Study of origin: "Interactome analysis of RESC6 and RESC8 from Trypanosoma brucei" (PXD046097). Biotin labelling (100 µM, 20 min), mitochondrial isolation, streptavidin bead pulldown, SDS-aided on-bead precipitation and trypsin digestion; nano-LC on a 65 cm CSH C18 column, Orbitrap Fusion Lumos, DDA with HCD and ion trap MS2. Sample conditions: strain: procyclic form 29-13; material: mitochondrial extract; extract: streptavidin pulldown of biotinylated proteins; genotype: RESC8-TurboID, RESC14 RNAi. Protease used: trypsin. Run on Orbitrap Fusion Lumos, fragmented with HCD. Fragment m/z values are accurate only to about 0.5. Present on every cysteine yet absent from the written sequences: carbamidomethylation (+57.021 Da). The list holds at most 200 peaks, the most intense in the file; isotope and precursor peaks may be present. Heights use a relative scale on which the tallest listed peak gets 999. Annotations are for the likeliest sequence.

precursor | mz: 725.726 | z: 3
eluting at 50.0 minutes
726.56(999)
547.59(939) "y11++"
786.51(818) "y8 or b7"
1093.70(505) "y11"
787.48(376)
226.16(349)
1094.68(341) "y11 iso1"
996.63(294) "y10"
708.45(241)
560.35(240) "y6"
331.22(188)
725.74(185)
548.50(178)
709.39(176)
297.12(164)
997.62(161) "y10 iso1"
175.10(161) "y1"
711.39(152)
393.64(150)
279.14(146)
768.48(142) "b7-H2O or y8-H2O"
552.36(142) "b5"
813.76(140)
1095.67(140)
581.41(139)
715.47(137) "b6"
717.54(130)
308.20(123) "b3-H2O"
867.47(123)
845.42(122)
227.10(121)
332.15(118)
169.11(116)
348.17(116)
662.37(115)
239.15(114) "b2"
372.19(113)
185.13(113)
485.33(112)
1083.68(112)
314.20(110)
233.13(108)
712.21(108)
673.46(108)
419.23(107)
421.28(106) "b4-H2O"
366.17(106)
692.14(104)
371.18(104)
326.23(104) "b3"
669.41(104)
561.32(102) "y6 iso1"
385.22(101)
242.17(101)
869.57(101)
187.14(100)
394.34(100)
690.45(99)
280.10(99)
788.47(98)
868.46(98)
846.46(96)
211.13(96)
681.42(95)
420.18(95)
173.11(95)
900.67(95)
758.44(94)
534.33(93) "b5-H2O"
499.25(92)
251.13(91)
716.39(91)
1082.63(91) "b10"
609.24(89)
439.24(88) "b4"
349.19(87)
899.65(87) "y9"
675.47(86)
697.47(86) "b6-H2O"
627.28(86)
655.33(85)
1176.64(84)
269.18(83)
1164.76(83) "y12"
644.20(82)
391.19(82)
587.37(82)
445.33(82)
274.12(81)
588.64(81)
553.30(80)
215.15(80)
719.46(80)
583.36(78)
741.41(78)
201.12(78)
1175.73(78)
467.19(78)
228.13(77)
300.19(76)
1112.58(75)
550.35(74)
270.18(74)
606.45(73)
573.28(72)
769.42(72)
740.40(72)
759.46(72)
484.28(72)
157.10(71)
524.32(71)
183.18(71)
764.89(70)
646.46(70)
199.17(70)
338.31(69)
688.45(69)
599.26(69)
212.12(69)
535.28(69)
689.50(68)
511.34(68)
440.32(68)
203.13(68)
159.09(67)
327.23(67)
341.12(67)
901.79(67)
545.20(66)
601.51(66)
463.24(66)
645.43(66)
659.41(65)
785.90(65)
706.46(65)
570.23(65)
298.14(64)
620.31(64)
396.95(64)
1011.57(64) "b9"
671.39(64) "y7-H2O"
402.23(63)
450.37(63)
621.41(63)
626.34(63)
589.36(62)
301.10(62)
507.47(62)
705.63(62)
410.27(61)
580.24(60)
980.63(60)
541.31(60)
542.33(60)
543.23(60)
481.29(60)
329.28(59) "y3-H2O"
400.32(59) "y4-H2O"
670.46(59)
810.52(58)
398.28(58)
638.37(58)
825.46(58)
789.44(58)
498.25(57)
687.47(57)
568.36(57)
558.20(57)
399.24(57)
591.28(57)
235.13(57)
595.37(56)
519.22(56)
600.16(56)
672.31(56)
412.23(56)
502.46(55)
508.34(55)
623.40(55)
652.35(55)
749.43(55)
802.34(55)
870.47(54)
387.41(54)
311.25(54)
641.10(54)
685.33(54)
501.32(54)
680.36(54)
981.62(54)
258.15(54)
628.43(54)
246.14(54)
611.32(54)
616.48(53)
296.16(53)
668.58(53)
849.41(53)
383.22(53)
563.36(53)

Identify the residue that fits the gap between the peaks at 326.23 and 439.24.
Taking the difference yields 113.01, in agreement with leucine or isoleucine (L/I), residue mass 113.08.

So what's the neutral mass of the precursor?
Neutral mass = 3 × (m/z − 1.00728) = 2174.156 Da.

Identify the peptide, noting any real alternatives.
HTSLLYAPQAPPLPEAAAATR (confidence 99%)